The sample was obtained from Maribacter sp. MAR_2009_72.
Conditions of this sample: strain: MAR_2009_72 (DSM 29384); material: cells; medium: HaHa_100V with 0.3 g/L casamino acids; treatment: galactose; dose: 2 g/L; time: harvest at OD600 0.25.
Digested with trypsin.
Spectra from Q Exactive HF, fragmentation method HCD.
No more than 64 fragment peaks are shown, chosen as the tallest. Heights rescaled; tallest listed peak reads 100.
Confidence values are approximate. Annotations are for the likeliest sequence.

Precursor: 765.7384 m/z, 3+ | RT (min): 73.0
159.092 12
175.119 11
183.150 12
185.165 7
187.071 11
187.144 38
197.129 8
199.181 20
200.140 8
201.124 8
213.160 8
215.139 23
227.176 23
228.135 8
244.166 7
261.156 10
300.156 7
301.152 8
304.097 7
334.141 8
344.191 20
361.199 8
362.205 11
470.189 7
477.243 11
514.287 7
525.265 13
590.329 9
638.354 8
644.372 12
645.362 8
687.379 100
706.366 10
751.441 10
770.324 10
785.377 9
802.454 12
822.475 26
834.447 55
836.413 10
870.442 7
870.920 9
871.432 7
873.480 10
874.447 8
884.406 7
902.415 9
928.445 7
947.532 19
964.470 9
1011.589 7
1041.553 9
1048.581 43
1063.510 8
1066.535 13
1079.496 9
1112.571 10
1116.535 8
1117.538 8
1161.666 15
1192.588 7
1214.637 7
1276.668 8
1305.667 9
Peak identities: 175.119 is y1 +R, 477.243 is y4 +SNT, 590.329 is y5 +L, 687.379 is y6 +P, 344.191 is y6(2+), 834.447 is y7 +F, 947.532 is y8 +L, 1048.581 is y9 +T, 1161.666 is y10 +I, 215.139 is b2 +TI, 514.287 is b5 +EGL, 1063.510 is b10, 197.129 is b2-H2O, 1116.535 is b11-H2O, 187.144 is a2, 187.071 is internal-EG, 201.124 is internal-LS, 228.135 is internal-GLG, 300.156 is internal-IEG, 362.205 is internal-TLF, 1117.538 is b11-H2O isotope
Suggested sequence: TIEGLGYSNQAITLFPLSNTR
Confidence: 0.99
Alternative assignments: nothing close
PTMs: none | Elemental formula: C102H163N27O33 | Calculated mass: 2294.1907 Da | Mass error: +1.2 ppm | Intensity explained: 50%
Apparently also in the isolation window: ILILDGAMGTMLQR (2+), giving 227.176 is b2, 836.413 is y7, 964.470 is y9, 1079.496 is y10, 1192.588 is y11, 1305.667 is y12